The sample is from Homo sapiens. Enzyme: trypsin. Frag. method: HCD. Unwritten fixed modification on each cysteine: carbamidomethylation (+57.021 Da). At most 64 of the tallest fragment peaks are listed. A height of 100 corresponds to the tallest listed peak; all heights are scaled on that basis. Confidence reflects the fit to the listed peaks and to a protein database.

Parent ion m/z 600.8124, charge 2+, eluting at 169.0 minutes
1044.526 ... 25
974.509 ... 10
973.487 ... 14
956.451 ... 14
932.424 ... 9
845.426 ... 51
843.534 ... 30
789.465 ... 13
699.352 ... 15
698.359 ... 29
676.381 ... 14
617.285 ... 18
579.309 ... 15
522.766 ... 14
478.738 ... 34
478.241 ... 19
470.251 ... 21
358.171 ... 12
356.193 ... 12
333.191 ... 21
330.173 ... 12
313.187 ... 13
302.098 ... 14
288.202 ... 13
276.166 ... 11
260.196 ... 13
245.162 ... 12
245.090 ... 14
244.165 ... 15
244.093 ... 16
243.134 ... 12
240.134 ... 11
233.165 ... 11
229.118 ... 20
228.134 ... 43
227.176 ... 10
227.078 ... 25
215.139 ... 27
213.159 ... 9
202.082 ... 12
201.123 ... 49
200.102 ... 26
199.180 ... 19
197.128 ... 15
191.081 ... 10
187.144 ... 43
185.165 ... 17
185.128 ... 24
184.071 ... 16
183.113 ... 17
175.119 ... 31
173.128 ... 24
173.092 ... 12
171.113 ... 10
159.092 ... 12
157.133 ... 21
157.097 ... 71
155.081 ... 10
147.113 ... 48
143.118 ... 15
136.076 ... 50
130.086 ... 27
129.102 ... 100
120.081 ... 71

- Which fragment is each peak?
  147.11  y1
333.19  y2
470.25  y3
698.36  y5
845.43  y6
973.49  y7
1044.53  y8
522.77  y8 2+
157.10  b1
228.13  b2
356.19  b3
130.09  y1-NH3
478.24  y7-H2O 2+
478.74  y7-NH3 2+
129.10  a1
200.10  AQ internal
201.12  VE-CO internal
229.12  VE internal
120.08  imm. F
159.09  imm. W

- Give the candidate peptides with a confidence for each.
  [+43.0058]-LAQFVEHWK - 0.85; alternatively other - 0.15

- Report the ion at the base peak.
  The peak at m/z 129.102 is the ion a1, which here means the first residue (L), charge 1+, minus CO.

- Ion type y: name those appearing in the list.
  y1, y2, y3, y5, y6, y7 and y8.